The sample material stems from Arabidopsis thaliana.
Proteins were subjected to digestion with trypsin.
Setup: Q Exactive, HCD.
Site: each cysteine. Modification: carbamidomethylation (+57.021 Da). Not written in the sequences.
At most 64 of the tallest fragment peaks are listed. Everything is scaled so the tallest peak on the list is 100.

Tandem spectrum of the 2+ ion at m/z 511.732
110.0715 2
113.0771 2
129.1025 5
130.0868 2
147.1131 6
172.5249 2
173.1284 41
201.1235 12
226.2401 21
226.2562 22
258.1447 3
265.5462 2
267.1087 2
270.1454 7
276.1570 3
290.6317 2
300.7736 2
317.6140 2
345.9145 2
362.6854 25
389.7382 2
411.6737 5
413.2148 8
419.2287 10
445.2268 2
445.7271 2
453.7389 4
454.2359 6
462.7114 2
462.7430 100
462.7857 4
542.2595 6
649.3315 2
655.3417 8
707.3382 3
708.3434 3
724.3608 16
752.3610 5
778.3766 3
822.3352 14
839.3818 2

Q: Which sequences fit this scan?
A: SLS[Phospho]LEHEK
Est. probability: 0.99
Lower-ranked matches: nothing close

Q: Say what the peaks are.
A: 462.7430 = precursor-H3PO4++, 173.1284 = a(2), 362.6854 = y(6)-H3PO4++, 724.3608 = y(6)-H3PO4, 822.3352 = y(6), 201.1235 = b(2), 419.2287 = y(7)-H3PO4++, 655.3417 = y(5), 413.2148 = y(3), 270.1454 = b(3)-H3PO4, 542.2595 = y(4), 147.1131 = y(1), 411.6737 = y(6)++, 129.1025 = y(1)-H2O, 778.3766 = b(7)-H3PO4, 258.1447 = y(2)-H2O, 276.1570 = y(2), 267.1087 = internal-EH, 130.0868 = y(1)-NH3, 110.0715 = H immonium, 649.3315 = b(6)-H3PO4

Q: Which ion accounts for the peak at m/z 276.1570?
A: That's y(2) at m/z 276.1570, in other words the last 2 residues (EK), charge 1+.

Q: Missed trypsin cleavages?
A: No.

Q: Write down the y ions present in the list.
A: y1, y2, y3, y4, y5 and y6.

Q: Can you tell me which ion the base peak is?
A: That's precursor-H3PO4++ at m/z 462.7430, in other words the whole peptide after loss of phosphoric acid.